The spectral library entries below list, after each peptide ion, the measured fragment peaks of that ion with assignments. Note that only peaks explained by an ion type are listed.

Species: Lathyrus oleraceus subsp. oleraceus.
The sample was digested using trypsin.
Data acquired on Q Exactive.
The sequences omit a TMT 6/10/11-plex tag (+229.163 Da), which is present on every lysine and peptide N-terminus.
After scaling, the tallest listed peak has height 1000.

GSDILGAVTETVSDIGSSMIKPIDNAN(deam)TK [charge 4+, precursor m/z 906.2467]
173.128   78 "int VT-CO"
183.113   50 "int VT-H2O"
201.123   92 "int VT"
228.134   60 "int GAV"
230.170   646 "tag ion"
231.097   61 "int TE"
376.276   375 "y1"
471.350   51 "int IK"
477.323   508 "y2"
489.250   208 "b3"
592.352   114 "y3"
602.335   247 "b4"
715.421   146 "b5"
772.439   704 "b6"
777.429   112 "y5"
786.977   60 "y10^2"
815.479   70 "a7"
843.478   1000 "b7"
942.545   427 "b8"
1025.577   61 "b9-H2O"
1043.595   70 "b9"
1102.592   201 "y8"
1459.854   156 "y9"
1935.057   203 "y14"
Match probability: 98%